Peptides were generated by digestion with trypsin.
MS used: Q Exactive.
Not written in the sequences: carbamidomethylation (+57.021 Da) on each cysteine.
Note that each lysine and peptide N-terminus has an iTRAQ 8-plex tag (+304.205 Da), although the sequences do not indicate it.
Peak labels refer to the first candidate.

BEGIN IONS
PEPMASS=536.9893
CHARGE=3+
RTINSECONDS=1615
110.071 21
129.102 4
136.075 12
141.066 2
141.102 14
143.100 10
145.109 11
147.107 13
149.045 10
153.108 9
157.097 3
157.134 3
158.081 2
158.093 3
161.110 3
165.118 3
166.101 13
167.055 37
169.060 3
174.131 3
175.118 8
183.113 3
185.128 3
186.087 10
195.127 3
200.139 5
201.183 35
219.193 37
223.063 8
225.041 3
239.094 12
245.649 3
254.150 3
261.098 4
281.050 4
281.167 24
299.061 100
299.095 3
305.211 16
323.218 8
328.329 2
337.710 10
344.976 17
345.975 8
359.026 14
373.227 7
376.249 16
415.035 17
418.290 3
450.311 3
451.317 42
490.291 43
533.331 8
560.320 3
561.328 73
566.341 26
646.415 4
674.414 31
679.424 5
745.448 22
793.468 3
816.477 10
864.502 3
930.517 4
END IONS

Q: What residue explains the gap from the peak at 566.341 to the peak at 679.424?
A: The spacing of 113.083 matches leucine or isoleucine (L/I), whose residue mass is 113.084.

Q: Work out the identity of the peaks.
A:
mz,ion
451.317,y(1)
566.341,y(2)
679.424,y(3)
793.468,y(4)
864.502,y(5)
376.249,b(1)
490.291,b(2)
561.328,b(3)
674.414,b(4)
745.448,b(5)
816.477,b(6)
930.517,b(7)
533.331,a(3)
646.415,a(4)
305.211,cleaved tag

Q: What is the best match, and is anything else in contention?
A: ANALAANLDK
Conf.: 99%

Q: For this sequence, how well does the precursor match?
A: Calculated m/z 536.9892 implies an error of +0.3 ppm.

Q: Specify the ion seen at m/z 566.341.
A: m/z 566.341 is assigned as y(2), that is, the last 2 residues (DK), charge 1+.

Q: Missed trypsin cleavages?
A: Missed cleavages: none.

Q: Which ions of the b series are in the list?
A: b1, b2, b3, b4, b5, b6 and b7.